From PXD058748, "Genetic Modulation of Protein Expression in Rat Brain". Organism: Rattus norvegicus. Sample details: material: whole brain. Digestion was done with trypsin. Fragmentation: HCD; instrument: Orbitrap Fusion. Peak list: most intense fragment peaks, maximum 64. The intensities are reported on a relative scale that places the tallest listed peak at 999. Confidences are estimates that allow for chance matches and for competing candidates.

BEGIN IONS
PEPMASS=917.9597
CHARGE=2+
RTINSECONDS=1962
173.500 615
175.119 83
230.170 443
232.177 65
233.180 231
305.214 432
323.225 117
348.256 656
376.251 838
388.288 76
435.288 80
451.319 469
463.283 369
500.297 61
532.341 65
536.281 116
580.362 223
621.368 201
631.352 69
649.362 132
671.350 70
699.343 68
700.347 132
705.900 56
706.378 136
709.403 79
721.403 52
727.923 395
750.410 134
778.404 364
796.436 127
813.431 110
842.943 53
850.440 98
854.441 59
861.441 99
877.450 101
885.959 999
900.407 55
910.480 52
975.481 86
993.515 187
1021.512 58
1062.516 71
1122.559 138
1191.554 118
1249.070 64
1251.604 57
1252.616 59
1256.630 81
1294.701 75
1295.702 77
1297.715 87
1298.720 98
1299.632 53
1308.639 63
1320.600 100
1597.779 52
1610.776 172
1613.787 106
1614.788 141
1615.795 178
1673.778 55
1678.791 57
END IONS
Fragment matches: 451.319 (y1) | 580.362 (y2) | 709.403 (y3) | 796.436 (y4) | 910.480 (y5) | 376.251 (b1) | 463.283 (b2) | 649.362 (b3) | 778.404 (b4) | 993.515 (y6-CH4SO) | 1122.559 (y7-CH4SO) | 1308.639 (y8-CH4SO) | 631.352 (b3-H2O) | 861.441 (b5-CH4SO) | 975.481 (b6-CH4SO) | 1062.516 (b7-CH4SO) | 1191.554 (b8-CH4SO) | 1320.600 (b9-CH4SO) | 348.256 (a1) | 435.288 (a2) | 621.368 (a3) | 750.410 (a4) | 885.959 (prec-CH4SO^2) | 305.214 (cleaved tag)
Rank 1: (tmtpro)-ASWEM(ox)NSEEK(tmtpro)
Chance of being right: 99%
Formula: C66[13C]14H125N15[15N]4O27S
Precursor error: -0.9 ppm
Matched intensity: 56%
Bond coverage: 9 of 9
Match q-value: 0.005
Species: Rattus norvegicus
Residues whose order the peaks leave open: none